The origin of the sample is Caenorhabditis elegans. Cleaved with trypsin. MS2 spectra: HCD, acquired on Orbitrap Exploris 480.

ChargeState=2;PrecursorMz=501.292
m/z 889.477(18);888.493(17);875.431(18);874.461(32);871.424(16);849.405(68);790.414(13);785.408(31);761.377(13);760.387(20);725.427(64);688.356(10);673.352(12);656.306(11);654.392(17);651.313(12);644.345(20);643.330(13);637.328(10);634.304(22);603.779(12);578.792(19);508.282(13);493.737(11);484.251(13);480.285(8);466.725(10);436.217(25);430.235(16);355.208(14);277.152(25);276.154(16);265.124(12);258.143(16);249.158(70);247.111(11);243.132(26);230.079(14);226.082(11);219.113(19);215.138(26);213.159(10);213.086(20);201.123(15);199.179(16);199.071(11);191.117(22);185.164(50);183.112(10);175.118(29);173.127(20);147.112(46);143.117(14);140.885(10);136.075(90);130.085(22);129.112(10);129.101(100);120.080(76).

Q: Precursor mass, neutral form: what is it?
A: Multiplying (m/z − 1.00728) by 2 gives a neutral mass of 1000.569 Da.

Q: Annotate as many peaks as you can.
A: y1-H2O+ = 129.10 | y1-NH3+ = 130.09 | Imm-Y = 136.08 | y1+ = 147.11 | y2-NH3+ = 201.12 | a2+ = 249.16 | b2+ = 277.15 | y3+ = 355.21 | y6+ = 654.39 | y7+ = 725.43 | y8+ = 888.49

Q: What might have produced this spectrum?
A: LYATVVHAK
ID confidence: confident, 98%

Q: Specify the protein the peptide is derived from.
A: Fatty acid synthase (fasn-1, P91871), residues 278 to 286.

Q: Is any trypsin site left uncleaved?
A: It has none.